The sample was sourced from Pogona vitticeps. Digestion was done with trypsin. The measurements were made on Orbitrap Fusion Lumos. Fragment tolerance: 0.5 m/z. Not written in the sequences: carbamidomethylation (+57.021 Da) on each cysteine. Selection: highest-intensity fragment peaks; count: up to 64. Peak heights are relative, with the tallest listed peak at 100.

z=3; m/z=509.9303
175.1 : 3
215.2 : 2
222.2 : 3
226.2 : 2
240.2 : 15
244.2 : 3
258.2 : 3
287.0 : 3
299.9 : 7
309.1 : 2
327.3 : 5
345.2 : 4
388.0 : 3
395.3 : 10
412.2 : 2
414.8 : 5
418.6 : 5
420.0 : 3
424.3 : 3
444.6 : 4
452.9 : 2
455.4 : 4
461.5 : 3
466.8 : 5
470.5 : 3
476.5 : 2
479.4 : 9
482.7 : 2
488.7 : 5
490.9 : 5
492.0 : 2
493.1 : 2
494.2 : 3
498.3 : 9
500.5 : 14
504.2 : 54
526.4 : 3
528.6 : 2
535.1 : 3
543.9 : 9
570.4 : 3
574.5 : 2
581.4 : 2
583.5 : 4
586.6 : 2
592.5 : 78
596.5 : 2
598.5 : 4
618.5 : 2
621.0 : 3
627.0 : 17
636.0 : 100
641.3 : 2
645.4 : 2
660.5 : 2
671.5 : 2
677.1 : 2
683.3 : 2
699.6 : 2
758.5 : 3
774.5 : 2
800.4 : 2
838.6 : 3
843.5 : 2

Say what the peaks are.
y1 (175.1); y5 (598.5); y8 2+ (479.4); y9 2+ (543.9); y10 2+ (592.5); y10 3+ (395.3); y11 2+ (636.0); b2 (258.2); b3 (345.2); y11-H2O 2+ (627.0); b2-H2O (240.2); precursor-H2O 3+ (504.2)

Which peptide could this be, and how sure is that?
EKSPEETEAPVRR - 0.99

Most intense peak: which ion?
The ion y11 2+ gives the peak at m/z 636.0; it corresponds to the last 11 residues (SPEETEAPVRR), charge 2+.

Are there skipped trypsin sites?
Yes, 2: after K2 and R12.